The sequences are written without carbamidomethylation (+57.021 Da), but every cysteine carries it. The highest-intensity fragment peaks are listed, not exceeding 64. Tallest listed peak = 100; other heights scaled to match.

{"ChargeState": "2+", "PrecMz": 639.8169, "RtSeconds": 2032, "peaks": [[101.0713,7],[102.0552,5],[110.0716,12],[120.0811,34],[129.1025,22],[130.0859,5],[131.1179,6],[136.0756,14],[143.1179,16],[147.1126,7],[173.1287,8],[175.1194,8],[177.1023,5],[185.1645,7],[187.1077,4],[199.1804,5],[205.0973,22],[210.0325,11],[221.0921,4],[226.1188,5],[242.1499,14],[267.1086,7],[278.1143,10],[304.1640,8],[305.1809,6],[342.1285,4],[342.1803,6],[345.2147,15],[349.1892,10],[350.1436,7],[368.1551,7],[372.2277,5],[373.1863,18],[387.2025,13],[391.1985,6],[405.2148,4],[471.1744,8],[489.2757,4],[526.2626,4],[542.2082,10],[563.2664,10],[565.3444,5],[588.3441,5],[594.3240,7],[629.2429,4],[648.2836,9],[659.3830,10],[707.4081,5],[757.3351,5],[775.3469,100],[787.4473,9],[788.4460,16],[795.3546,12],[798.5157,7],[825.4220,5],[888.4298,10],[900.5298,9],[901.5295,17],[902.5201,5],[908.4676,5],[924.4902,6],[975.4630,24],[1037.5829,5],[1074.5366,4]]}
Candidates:
1. FGVSIPDEEASK, probability 0.99
Monoisotopic mass: 1277.6139 Da; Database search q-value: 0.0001; From protein: Acyl carrier protein (TGGT1_264080, A0A125YUQ8); Taxon: Toxoplasma gondii; Observed mass: 1277.619 Da
Annotation: 775.3469 is y7, 120.0811 is immonium F, 975.4630 is y9, 129.1025 is y1-H2O, 205.0973 is b2, 373.1863 is b4-H2O, 888.4298 is y8, 563.2664 is y5, 542.2082 is int. PDEEA, 471.1744 is int. PDEE, 304.1640 is b3, 147.1126 is y1, 305.1809 is y3, 391.1985 is b4, 102.0552 is immonium E, 757.3351 is y7-H2O, 177.1023 is a2, 130.0859 is y1-NH3, 342.1285 is int. PDE, 1074.5366 is y10, 629.2429 is int. PDEEAS
Likely co-fragmented peptide: YGGVLQAVQVSR (2+), giving 175.1194 is y1, 221.0921 is b2, 278.1143 is b3, 489.2757 is y4, 588.3441 is y5, 659.3830 is y6, 787.4473 is y7, 900.5298 is y8

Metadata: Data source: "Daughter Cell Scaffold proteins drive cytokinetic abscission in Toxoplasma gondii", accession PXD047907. Origin (species): Toxoplasma gondii GT1. enzyme=trypsin. Recorded on Q Exactive.